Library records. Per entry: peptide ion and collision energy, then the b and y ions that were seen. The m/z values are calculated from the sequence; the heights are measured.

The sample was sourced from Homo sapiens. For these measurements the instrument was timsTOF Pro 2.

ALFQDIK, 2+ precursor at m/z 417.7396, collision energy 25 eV
260.197	11	y2
375.224	20	y3
460.255	12	b4
503.282	17	y4
575.282	11	b5
650.351	100	y5
763.435	22	y6

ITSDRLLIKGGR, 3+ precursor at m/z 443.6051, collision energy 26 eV
232.140	5	y2
289.162	15	y3
343.695	8	b6^2
378.758	6	y7^2
400.237	4	b7^2
417.198	3	b4
417.257	7	y4
456.809	8	y8^2
514.322	4	y9^2
530.341	3	y5
549.338	5	b10^2
557.838	56	y10^2
573.299	8	b5
608.362	100	y11^2
643.425	4	y6
686.383	7	b6
756.509	7	y7
799.467	7	b7
912.551	4	b8

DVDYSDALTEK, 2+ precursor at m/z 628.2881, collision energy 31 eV
276.155	25	y2
330.130	87	b3
377.203	45	y3
490.287	53	y4
493.193	35	b4
561.324	33	y5
580.225	41	b5
676.351	23	y6
763.383	100	y7
926.447	56	y8
980.421	39	b9
1041.474	78	y9
1140.542	30	y10

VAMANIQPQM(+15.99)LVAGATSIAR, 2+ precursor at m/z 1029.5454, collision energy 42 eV
359.240	94	y3
487.233	82	b5
547.320	60	y5
600.317	90	b6
618.357	97	y6
675.378	98	y7
728.376	96	b7
746.416	100	y8
845.484	58	y9
958.568	88	y10
1105.603	16	y11
1213.607	82	b11
1312.675	16	b12
1330.715	73	y13
1383.712	34	b13
1458.773	15	y14